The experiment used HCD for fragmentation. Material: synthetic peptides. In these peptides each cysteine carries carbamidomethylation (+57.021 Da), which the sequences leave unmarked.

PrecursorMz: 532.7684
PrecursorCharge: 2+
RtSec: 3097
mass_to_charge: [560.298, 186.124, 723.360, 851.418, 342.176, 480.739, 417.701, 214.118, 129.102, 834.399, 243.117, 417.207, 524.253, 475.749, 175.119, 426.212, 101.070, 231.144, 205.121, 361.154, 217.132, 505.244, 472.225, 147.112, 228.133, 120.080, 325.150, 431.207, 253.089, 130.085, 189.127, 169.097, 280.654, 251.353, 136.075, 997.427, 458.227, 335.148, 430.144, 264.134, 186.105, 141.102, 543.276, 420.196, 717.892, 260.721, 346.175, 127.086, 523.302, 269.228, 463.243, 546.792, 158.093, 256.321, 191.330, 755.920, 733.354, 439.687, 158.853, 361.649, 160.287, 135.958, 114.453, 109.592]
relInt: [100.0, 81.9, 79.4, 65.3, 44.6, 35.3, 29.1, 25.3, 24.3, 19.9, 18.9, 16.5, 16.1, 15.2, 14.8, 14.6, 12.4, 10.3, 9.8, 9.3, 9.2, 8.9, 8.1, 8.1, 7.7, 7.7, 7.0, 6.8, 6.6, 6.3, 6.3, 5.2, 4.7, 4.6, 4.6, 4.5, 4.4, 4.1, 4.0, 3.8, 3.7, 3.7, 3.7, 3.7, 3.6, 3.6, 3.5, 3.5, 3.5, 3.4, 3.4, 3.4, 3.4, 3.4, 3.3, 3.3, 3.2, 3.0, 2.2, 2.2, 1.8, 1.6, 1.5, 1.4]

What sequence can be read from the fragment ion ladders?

The neutral mass is 1063.522 Da for the 2+ precursor at m/z 532.7684.

y series | from C-terminus | start H2O + H+ (19.018):
y1 175.119: +156.101 = R
y2 335.148: +160.029 = C(+57.02)
y3 463.243: +128.095 = K
y4 560.298: +97.055 = P
y5 723.360: +163.062 = Y
y6 851.418: +128.058 = Q
Final y -> MH+: 213.11 = a gap (could be G + R, or N + V, in either order)

Starting from a proton (1.007), the b series reads from the N-terminus:
b2 214.118: +213.111 = a gap (could be G + R, or N + V, in either order)
b3 342.176: +128.058 = Q
b4 505.244: +163.068 = Y

Combined: [213.111 Da]QYPKCR. These steps give only the mass of each gap.

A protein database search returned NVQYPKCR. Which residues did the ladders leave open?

- NV: calculated 213.111, observed 213.111
Whole peptide: calculated 1063.523 Da, measured 1063.522.

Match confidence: 99%
Assignments: 101.070 = immonium Q, 136.075 = immonium Y, 158.093 = y1-NH3, 175.119 = y1, 186.124 = a2, 214.118 = b2, 228.133 = internal-VQ, 280.654 = y4²⁺, 325.150 = b3-NH3, 335.148 = y2, 342.176 = b3, 417.701 = y6-NH3²⁺, 426.212 = y6²⁺, 463.243 = y3, 475.749 = y7²⁺, 505.244 = b4, 524.253 = parent-NH3²⁺, 543.276 = y4-NH3, 560.298 = y4, 723.360 = y5, 834.399 = y6-NH3, 851.418 = y6